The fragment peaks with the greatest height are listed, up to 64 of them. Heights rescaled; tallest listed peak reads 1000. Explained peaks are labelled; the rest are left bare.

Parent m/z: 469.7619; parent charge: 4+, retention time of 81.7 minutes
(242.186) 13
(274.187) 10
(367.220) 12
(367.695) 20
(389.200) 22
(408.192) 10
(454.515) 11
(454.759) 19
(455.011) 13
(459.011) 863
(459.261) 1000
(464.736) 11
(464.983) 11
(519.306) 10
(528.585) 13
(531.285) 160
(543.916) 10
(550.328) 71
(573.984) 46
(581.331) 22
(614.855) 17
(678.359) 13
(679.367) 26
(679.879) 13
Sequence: no confident match

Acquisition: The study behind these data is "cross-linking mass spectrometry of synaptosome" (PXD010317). The biological material was derived from Mus musculus. Synaptosomes/microsomes isolated by sucrose-gradient centrifugation, cross-linked with 1 mM DSSO, reduced, alkylated, Lys-C/trypsin digested, SCX fractionated; C18 reversed-phase LC on Orbitrap with CID-MS2-MS3-ETD-MS2 acquisition. The sample: run type: fraction series; strain: C57BL/6; material: hippocampus; extract: synaptosome fraction; treatment: DSSO cross-linking; fraction: SCX fraction 18. Protease: trypsin. Instrument = LTQ Orbitrap Elite; fragmentation = CID.